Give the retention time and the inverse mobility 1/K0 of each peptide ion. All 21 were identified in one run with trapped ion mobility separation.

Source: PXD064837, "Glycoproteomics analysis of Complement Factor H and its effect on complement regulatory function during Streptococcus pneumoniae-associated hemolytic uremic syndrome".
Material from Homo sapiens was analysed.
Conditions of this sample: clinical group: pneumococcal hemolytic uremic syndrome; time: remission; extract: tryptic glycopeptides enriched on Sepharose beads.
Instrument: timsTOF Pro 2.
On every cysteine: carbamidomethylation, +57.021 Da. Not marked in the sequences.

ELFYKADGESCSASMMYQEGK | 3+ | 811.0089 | 12.5 min | 0.936
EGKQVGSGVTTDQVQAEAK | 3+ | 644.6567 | 7.4 min | 0.869
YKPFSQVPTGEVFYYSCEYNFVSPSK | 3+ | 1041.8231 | 17.5 min | 1.016
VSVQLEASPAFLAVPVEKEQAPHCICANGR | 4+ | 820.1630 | 16.1 min | 1.014
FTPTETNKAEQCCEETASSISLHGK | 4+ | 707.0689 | 10.4 min | 0.879
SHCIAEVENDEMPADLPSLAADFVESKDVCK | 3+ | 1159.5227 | 18.6 min | 1.094
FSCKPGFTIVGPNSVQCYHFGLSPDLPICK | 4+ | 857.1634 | 18.0 min | 0.994
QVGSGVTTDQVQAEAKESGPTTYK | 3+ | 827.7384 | 9.5 min | 0.973
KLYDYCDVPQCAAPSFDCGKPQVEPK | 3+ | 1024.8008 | 12.4 min | 1.020
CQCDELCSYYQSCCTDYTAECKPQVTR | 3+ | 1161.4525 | 11.7 min | 1.062
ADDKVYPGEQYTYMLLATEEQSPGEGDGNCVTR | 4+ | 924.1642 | 16.7 min | 1.032
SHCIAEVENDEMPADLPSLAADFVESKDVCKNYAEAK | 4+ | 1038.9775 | 18.0 min | 1.102
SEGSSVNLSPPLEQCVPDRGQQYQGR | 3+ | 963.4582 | 12.3 min | 0.970
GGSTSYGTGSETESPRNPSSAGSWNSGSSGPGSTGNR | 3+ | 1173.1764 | 8.6 min | 1.031
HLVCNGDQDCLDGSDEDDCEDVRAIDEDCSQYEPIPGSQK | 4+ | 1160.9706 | 12.2 min | 0.975
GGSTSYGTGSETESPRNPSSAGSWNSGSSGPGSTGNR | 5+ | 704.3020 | 8.6 min | 0.861
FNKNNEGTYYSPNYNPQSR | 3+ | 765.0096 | 9.2 min | 0.875
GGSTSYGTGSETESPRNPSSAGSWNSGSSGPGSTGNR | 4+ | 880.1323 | 8.6 min | 0.977
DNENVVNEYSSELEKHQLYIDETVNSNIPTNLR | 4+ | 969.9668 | 17.3 min | 0.998
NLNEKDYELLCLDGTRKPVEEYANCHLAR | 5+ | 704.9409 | 13.7 min | 0.943
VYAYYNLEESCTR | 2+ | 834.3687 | 12.2 min | 1.060